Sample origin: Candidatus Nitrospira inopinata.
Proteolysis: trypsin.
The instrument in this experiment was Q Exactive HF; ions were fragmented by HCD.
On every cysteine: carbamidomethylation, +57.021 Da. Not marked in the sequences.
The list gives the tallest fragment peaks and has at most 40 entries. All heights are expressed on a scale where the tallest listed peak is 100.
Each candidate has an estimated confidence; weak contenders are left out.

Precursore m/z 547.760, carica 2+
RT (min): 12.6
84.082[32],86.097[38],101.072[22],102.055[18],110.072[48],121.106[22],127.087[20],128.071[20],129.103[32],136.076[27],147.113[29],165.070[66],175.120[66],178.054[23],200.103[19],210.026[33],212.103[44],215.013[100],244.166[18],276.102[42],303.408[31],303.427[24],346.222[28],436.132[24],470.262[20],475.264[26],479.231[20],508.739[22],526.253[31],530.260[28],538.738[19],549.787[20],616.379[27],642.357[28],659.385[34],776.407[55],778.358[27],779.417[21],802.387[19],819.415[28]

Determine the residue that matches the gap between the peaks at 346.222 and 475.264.
The observed gap, 129.042, agrees with the residue mass of glutamate (E), 129.043.

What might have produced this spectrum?
M[Oxidation]QCALEK[Carbamyl]R
Assignment confidence: 90%

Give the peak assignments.
immonium L/I: 86.10
immonium Q: 101.07
immonium E: 102.06
y1: 175.12
b2-CH4SO: 212.10
b2: 276.10
y2: 346.22
b3: 436.13
y3: 475.26
y5-NH3: 642.36
y5: 659.39
y6-NH3: 802.39
y6: 819.42

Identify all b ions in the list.
b2 and b3.